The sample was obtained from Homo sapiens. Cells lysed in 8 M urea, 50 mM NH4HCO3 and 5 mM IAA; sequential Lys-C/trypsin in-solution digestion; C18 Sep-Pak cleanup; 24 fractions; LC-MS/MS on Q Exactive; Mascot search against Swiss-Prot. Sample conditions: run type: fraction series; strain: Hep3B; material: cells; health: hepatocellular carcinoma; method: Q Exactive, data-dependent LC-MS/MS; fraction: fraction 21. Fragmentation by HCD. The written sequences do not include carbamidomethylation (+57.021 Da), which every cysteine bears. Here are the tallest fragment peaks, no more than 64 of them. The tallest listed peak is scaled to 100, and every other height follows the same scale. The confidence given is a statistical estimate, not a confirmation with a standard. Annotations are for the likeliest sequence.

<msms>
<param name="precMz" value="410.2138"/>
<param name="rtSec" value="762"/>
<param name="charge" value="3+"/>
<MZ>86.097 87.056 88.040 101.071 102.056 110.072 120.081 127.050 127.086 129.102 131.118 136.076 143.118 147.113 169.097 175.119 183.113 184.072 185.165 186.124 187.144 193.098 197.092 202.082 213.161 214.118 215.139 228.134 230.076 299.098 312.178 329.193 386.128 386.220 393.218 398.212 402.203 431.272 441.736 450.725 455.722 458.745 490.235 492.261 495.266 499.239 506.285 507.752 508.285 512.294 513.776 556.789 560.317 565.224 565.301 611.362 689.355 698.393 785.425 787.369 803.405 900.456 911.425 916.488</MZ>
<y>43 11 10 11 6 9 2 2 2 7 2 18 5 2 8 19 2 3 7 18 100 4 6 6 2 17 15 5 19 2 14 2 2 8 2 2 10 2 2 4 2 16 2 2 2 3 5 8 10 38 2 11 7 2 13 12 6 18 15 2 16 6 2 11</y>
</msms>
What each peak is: 86.097: Imm-L/I, 87.056: Imm-N, 88.040: Imm-D, 110.072: Imm-H, 175.119: y1, 187.144: a2, 202.082: internal ND-CO, 215.139: b2, 228.134: internal LN, 230.076: internal ND, 312.178: y2, 393.218: y7(2+), 495.266: y4-NH3, 499.239: y9-NH3(2+), 507.752: y9(2+), 512.294: y4, 611.362: y5, 698.393: y6, 785.425: y7, 900.456: y8
Call: TLNDSSVTVHR, 99%
Mods: none
Formula: C50H85N17O19
Precursor mass error: -1.0 ppm
Bond coverage: 8 of 10
Protein match: Translation factor GUF1, mitochondrial (GUF1, Q8N442)
Location: 380-390
Observed mass: 1227.620 Da